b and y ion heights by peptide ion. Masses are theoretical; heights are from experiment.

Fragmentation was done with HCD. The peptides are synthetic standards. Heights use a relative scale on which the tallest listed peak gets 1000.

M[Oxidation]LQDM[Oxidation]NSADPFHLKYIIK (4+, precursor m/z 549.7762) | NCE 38
[
1) {579.855, 1000} = y9 2+
2) {147.113, 663} = y1
3) {260.197, 444} = y2
4) {504.212, 442} = b4
5) {457.795, 398} = y7 2+
6) {777.523, 269} = y6
7) {914.582, 250} = y7
8) {389.185, 225} = b3
9) {536.344, 225} = y4
10) {664.439, 218} = y5
11) {261.127, 216} = b2
12) {637.369, 181} = y10 2+
13) {531.329, 180} = y8 2+
14) {672.887, 153} = y11 2+
15) {651.248, 112} = b5
16) {373.281, 99} = y3
17) {1061.651, 78} = y8
18) {716.403, 76} = y12 2+
19) {1158.703, 66} = y9
20) {386.906, 49} = y9 3+
21) {765.291, 36} = b6
22) {773.425, 16} = y13 2+
23) {187.144, 13} = y3 2+
24) {1935.963, 13} = y16
]

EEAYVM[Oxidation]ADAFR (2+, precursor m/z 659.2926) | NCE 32
[
1) {726.324, 1000} = y6
2) {825.392, 748} = y7
3) {579.289, 591} = y5
4) {259.092, 440} = b2
5) {393.224, 379} = y3
6) {330.130, 355} = b3
7) {988.456, 274} = y8
8) {1059.493, 234} = y9
9) {508.251, 218} = y4
10) {413.200, 186} = y7 2+
11) {175.119, 122} = y1
12) {494.731, 82} = y8 2+
13) {322.187, 72} = y2
14) {363.666, 62} = y6 2+
15) {493.193, 59} = b4
16) {530.250, 17} = y9 2+
17) {592.261, 16} = b5
18) {1188.535, 7} = y10
19) {739.297, 4} = b6
]

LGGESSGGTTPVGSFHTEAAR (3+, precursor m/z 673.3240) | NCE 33
[
1) {586.296, 1000} = y11 2+
2) {1171.585, 795} = y11
3) {975.464, 476} = y9
4) {171.113, 353} = b2
5) {831.398, 340} = y17 2+
6) {831.411, 340} = y7
7) {228.134, 313} = b3
8) {744.365, 312} = y15 2+
9) {636.820, 263} = y12 2+
10) {547.283, 244} = y5
11) {175.119, 194} = y1
12) {1074.533, 182} = y10
13) {488.236, 182} = y9 2+
14) {357.177, 172} = b4
15) {684.342, 172} = y6
16) {787.882, 170} = y16 2+
17) {918.443, 152} = y8
18) {715.855, 106} = y14 2+
19) {537.770, 100} = y10 2+
20) {317.193, 89} = y3
21) {952.940, 86} = y20 2+
22) {1272.633, 83} = y12
23) {342.675, 82} = y6 2+
24) {446.236, 62} = y4
25) {444.209, 57} = b5
26) {459.725, 53} = y8 2+
27) {246.156, 51} = y2
28) {416.209, 44} = y7 2+
]

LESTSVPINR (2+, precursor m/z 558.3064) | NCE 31
[
1) {499.299, 1000} = y4
2) {873.479, 775} = y8
3) {243.134, 654} = b2
4) {685.399, 298} = y6
5) {175.119, 186} = y1
6) {786.447, 147} = y7
7) {598.367, 137} = y5
8) {330.166, 108} = b3
9) {1002.521, 57} = y9
10) {617.314, 33} = b6
11) {518.246, 25} = b5
12) {289.162, 22} = y2
13) {437.243, 16} = y8 2+
14) {402.246, 15} = y3
15) {501.764, 12} = y9 2+
]

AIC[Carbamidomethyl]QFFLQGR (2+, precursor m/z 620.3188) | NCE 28
[
1) {767.420, 1000} = y6
2) {528.258, 914} = y8 2+
3) {620.352, 857} = y5
4) {1055.509, 809} = y8
5) {895.478, 636} = y7
6) {473.283, 464} = y4
7) {232.140, 373} = y2
8) {360.199, 367} = y3
9) {345.159, 323} = b3
10) {185.128, 298} = b2
11) {473.218, 69} = b4
12) {175.119, 48} = y1
13) {584.800, 45} = y9 2+
14) {880.439, 21} = b7
15) {1008.497, 12} = b8
16) {448.243, 11} = y7 2+
17) {384.214, 8} = y6 2+
18) {310.679, 6} = y5 2+
19) {1168.593, 4} = y9
]

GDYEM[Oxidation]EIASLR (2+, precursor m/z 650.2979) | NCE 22
[
1) {446.272, 1000} = y4
2) {564.274, 833} = y9 2+
3) {835.434, 722} = y7
4) {375.235, 634} = y3
5) {688.399, 504} = y6
6) {559.356, 410} = y5
7) {964.477, 319} = y8
8) {854.324, 307} = b7
9) {925.361, 253} = b8
10) {465.162, 220} = b4
11) {175.119, 212} = y1
12) {336.119, 200} = b3
13) {482.742, 200} = y8 2+
14) {741.240, 198} = b6
15) {612.197, 185} = b5
16) {288.203, 165} = y2
17) {418.221, 68} = y7 2+
18) {1127.540, 54} = y9
19) {1012.393, 51} = b9
20) {1125.477, 49} = b10
21) {621.787, 46} = y10 2+
22) {173.056, 33} = b2
]

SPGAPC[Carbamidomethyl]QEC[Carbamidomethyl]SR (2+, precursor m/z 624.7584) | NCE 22
[
1) {936.366, 1000} = y7
2) {313.151, 637} = b4
3) {468.687, 454} = y7 2+
4) {581.242, 223} = y10 2+
5) {532.716, 140} = y9 2+
6) {242.114, 126} = b3
7) {1064.425, 95} = y9
8) {504.205, 76} = y8 2+
9) {185.092, 71} = b2
10) {1007.403, 42} = y8
11) {551.224, 26} = y4
12) {839.313, 26} = y6
13) {679.283, 25} = y5
14) {422.182, 24} = y3
15) {410.203, 12} = b5
16) {262.151, 11} = y2
17) {698.293, 10} = b7
18) {570.234, 10} = b6
]

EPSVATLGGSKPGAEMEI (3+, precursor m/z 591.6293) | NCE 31
[
1) {132.102, 1000} = y1
2) {1075.509, 249} = y11
3) {585.288, 199} = b6
4) {261.145, 120} = y2
5) {746.339, 118} = y7
6) {413.203, 116} = b4
7) {484.240, 112} = b5
8) {227.103, 89} = b2
9) {392.185, 85} = y3
10) {1188.593, 57} = y12
11) {899.447, 53} = b10
]

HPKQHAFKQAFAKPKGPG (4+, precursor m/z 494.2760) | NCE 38
[
1) {455.261, 1000} = y5
2) {173.092, 429} = y2
3) {230.114, 328} = y3
4) {235.119, 300} = b2
5) {583.356, 192} = y6
6) {654.393, 188} = y7
7) {358.208, 172} = y4
8) {491.272, 150} = b4
9) {801.462, 107} = y8
10) {350.188, 98} = b6 2+
11) {872.499, 95} = y9
12) {564.830, 76} = y11 2+
13) {487.770, 70} = b8 2+
14) {314.669, 69} = b5 2+
15) {587.317, 58} = b10 2+
16) {742.412, 55} = y14 2+
17) {551.799, 49} = b9 2+
18) {228.134, 47} = y5 2+
19) {401.235, 45} = y8 2+
20) {1000.557, 39} = y10
21) {613.013, 37} = y17 3+
22) {628.331, 37} = b5
23) {673.883, 37} = y13 2+
24) {423.722, 36} = b7 2+
25) {582.330, 35} = b15 3+
26) {500.782, 27} = y10 2+
]

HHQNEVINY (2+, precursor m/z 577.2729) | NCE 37
[
1) {646.269, 1000} = b5
2) {323.638, 920} = b5 2+
3) {745.338, 838} = b6
4) {275.125, 630} = b2
5) {182.081, 271} = y1
6) {296.124, 256} = y2
7) {259.117, 190} = b4 2+
8) {858.422, 172} = b7
9) {517.227, 158} = b4
10) {373.172, 137} = b6 2+
11) {403.184, 125} = b3
12) {972.465, 26} = b8
]

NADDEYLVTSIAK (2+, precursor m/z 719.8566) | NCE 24
[
1) {1253.626, 1000} = y11
2) {186.087, 825} = b2
3) {894.529, 661} = y8
4) {731.466, 639} = y7
5) {618.382, 550} = y6
6) {519.314, 519} = y5
7) {1138.599, 456} = y10
8) {1023.572, 278} = y9
9) {418.266, 220} = y4
10) {545.184, 209} = b5
11) {416.141, 162} = b4
12) {218.150, 154} = y2
13) {301.114, 152} = b3
14) {708.247, 117} = b6
15) {821.331, 85} = b7
16) {147.113, 74} = y1
17) {920.400, 62} = b8
18) {331.234, 57} = y3
19) {1324.663, 42} = y12
20) {1021.447, 27} = b9
21) {662.835, 26} = y12 2+
22) {627.317, 14} = y11 2+
23) {1292.600, 9} = b12
24) {447.768, 9} = y8 2+
]

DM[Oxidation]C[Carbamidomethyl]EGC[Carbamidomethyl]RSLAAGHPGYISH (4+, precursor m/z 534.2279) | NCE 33
[
1) {156.077, 1000} = y1
2) {337.167, 748} = y10 3+
3) {337.169, 748} = y6 2+
4) {673.330, 488} = y6
5) {624.614, 402} = y17 3+
6) {243.109, 304} = y2
7) {528.256, 289} = y15 3+
8) {571.271, 239} = y16 3+
9) {263.070, 191} = b2
10) {576.278, 188} = y5
11) {505.246, 111} = y10 2+
12) {519.256, 98} = y4
13) {356.193, 57} = y3
14) {405.698, 48} = y7 2+
15) {469.728, 47} = y9 2+
16) {605.304, 32} = y12 2+
17) {434.209, 31} = y8 2+
18) {509.249, 30} = y14 3+
19) {423.100, 28} = b3
20) {455.906, 28} = y13 3+
21) {506.668, 21} = b8 2+
22) {867.411, 15} = y8
]

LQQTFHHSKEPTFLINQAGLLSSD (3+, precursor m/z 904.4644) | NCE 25
[
1) {904.478, 1000} = b15 2+
2) {1089.558, 184} = b19 2+
3) {1146.100, 159} = b20 2+
4) {221.077, 75} = y2
5) {1202.642, 71} = b21 2+
6) {847.936, 63} = b14 2+
7) {1061.047, 56} = b18 2+
8) {308.109, 49} = y3
9) {1025.529, 42} = b17 2+
10) {961.500, 39} = b16 2+
11) {421.193, 38} = y4
12) {242.150, 37} = b2
13) {755.383, 36} = b6
14) {791.394, 35} = b13 2+
15) {790.394, 23} = y8
16) {662.336, 21} = y7
17) {1171.592, 18} = y21 2+
18) {1246.158, 17} = b22 2+
19) {618.810, 16} = b10 2+
20) {134.045, 15} = y1
21) {892.442, 13} = b7
22) {1236.612, 13} = b10
23) {979.474, 12} = b8
24) {1017.521, 12} = y10
]

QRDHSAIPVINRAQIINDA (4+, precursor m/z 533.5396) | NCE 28
[
1) {404.707, 1000} = b7 2+
2) {529.622, 952} = b14 3+
3) {567.317, 932} = b15 3+
4) {793.929, 606} = b14 2+
5) {850.471, 543} = b15 2+
6) {205.082, 401} = y2
7) {744.389, 177} = y7
8) {643.026, 142} = b17 3+
9) {907.013, 142} = b16 2+
10) {808.406, 141} = b7
11) {681.368, 132} = b18 3+
12) {605.011, 116} = b16 3+
13) {319.125, 103} = y3
14) {559.309, 77} = b10 2+
15) {616.331, 60} = y17 3+
16) {616.331, 60} = b11 2+
17) {463.257, 30} = b12 3+
]